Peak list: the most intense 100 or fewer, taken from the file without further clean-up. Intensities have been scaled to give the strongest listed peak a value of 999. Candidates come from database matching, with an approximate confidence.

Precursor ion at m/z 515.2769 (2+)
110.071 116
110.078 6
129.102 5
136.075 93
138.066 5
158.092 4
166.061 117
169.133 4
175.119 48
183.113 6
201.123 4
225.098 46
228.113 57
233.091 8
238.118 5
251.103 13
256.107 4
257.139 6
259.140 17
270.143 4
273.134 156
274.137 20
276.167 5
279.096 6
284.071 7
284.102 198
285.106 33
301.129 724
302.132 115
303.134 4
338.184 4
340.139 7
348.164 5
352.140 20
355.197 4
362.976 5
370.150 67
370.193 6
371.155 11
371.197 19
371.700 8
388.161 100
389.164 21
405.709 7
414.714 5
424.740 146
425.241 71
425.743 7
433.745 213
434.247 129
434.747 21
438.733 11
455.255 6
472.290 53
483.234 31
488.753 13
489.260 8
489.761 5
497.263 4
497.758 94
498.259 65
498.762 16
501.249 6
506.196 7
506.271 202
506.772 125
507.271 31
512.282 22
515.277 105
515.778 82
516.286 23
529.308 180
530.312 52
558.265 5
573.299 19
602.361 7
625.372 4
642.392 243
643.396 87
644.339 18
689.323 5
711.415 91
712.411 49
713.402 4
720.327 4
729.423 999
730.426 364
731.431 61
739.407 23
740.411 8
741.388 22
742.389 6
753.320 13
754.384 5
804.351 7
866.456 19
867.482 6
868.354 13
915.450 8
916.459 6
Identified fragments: y7+ = 729.423, b2+ = 301.129, y7+ isotope = 730.426, y6+ = 642.392, y8++ = 433.745, parent-H2O++ = 506.271, y5+ = 529.308, a2+ = 273.134, y8-H2O++ = 424.740, y8++ isotope = 434.247, parent-H2O++ isotope = 506.772, imm H = 110.071, b2+ isotope = 302.132, parent++ = 515.277, b3+ = 388.161, imm Y = 136.075, y7-H2O+ = 711.415, y6+ isotope = 643.396, parent++ isotope = 515.778, y8-H2O++ isotope = 425.241, b3-H2O+ = 370.150, y7+ 2nd isotope = 731.431, y4+ = 472.290, y5+ isotope = 530.312, y1+ = 175.119, int(HS) = 225.098, parent-H2O++ 2nd isotope = 507.271, b4-H2O+ = 483.234, y5-NH3+ = 512.282, b3+ isotope = 389.164, y8++ 2nd isotope = 434.747, a2+ isotope = 274.137, y2-NH3+ = 259.140, b3-H2O+ isotope = 371.155, y8-H2O++ 2nd isotope = 425.743, b4+ = 501.249, int(SL-H2O) = 183.113, b5+ = 558.265, y2+ = 276.167, b7+ = 754.384, int(SL) = 201.123, int(HSL) = 338.184, y6-NH3+ = 625.372, b2+ 2nd isotope = 303.134, int(SLGP) = 355.197, y1-NH3+ = 158.092
Top hit: YHSLGPVTR
Confidence: secure
Competing matches: n/a
Chemical formula: C46H72N14O13
Calculated monoisotopic mass: 1028.5403 Da
Taxon: Homo sapiens
Residues whose order the peaks leave open: P6-V7

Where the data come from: The sample originates from Homo sapiens. Spectra were acquired by HCD fragmentation.